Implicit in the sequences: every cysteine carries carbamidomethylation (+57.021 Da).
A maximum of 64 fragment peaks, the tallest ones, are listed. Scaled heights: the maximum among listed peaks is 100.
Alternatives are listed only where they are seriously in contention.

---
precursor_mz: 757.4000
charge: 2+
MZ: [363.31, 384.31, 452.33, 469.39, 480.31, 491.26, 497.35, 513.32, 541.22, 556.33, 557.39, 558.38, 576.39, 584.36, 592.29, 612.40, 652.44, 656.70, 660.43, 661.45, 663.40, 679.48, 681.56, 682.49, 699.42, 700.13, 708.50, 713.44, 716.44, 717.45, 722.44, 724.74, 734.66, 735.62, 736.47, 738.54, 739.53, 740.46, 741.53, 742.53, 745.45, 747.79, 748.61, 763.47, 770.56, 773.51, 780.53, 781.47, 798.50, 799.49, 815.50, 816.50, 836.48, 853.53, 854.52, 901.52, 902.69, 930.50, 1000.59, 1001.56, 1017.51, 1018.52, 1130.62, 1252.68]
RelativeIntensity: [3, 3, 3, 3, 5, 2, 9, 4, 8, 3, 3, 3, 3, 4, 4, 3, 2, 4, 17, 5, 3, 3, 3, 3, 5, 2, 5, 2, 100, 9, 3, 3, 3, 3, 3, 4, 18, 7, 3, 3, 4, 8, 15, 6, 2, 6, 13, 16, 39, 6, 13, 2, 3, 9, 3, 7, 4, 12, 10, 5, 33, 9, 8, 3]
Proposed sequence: GVNLLSDVPQQTSR, near certain, 99%
Modifications: none
Elemental formula: C63H108N20O23
Theoretical neutral mass: 1512.7896 Da
Residues the ladder does not order: G1-V2, N3-L4, P9-Q10, S13-R14
Assignments:
* 716.44 = y6+
* 798.50 = b8+
* 1017.51 = y9+
* 781.47 = b8-NH3+
* 748.61 = parent-H2O++
* 780.53 = b8-H2O+
* 815.50 = y7+
* 930.50 = y8+
* 1000.59 = y9-NH3+
* 497.35 = b5+
* 717.45 = y6+ iso1
* 1018.52 = y9+ iso1
* 1130.62 = y10+
* 799.49 = b8+ iso1
* 480.31 = b5-NH3+
* 1001.56 = y9-NH3+ iso1
* 584.36 = b6+
* 556.33 = a6+
* 384.31 = b4+
* 469.39 = a5+
* 1252.68 = b12+
* 679.48 = y12++
* 363.31 = y3+
* 816.50 = y7+ iso1
* 491.26 = y4+

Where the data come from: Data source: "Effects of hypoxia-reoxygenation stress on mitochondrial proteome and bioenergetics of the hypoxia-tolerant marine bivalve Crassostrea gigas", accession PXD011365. In terms of species, the sample is from Magallana gigas. Proteins were proteolysed with trypsin. Fragment masses are of low resolution, good to about 0.5 m/z.